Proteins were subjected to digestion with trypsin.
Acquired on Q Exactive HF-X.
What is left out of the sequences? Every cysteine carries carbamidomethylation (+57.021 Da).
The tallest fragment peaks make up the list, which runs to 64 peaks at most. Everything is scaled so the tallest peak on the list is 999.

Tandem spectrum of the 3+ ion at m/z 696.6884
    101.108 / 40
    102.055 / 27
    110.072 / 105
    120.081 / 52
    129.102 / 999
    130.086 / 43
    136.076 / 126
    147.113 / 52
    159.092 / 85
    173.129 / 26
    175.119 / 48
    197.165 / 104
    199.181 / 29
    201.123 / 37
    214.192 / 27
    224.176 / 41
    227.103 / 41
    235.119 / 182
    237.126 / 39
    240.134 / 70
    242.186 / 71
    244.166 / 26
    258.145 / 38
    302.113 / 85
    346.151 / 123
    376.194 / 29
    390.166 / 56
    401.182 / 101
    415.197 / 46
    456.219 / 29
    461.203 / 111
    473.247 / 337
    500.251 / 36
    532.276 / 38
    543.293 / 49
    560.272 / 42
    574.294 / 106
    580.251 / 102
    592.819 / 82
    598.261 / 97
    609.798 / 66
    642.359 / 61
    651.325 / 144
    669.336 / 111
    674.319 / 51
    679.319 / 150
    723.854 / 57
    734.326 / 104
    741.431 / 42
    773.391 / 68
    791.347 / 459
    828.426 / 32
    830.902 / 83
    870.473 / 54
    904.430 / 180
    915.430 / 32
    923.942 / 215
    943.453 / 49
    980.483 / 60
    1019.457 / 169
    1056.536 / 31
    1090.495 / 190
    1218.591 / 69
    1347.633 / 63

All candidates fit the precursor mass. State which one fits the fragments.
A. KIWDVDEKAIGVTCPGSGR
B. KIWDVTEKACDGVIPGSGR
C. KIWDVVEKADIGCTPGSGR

C - KIWDVVEKADIGCTPGSGR. Ion types: b and y; matched: 13 for A, 12 for B and 25 for C.

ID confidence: 99%
Identified fragments: y_1 (175.119) | y_4 (376.194) | y_5 (473.247) | y_5(2+) (237.126) | y_6 (574.294) | y_7 (734.326) | y_8 (791.347) | y_9 (904.430) | y_10 (1019.457) | y_11 (1090.495) | y_12 (1218.591) | y_12(2+) (609.798) | y_13 (1347.633) | y_13(2+) (674.319) | y_14(2+) (723.854) | y_15(2+) (773.391) | y_16(2+) (830.902) | y_17(2+) (923.942) | y_18(2+) (980.483) | b_2 (242.186) | b_4 (543.293) | b_5 (642.359) | b_6 (741.431) | b_7 (870.473) | b_10(2+) (592.819) | y_5-NH3 (456.219) | y_17-NH3(2+) (915.430) | b_2-H2O (224.176) | a_1 (101.108) | a_2 (214.192) | EK-H2O internal (240.134) | EK internal (258.145) | WD internal (302.113) | WDV internal (401.182) | IWD internal (415.197) | WDVV internal (500.251) | E immonium (102.055) | W immonium (159.092)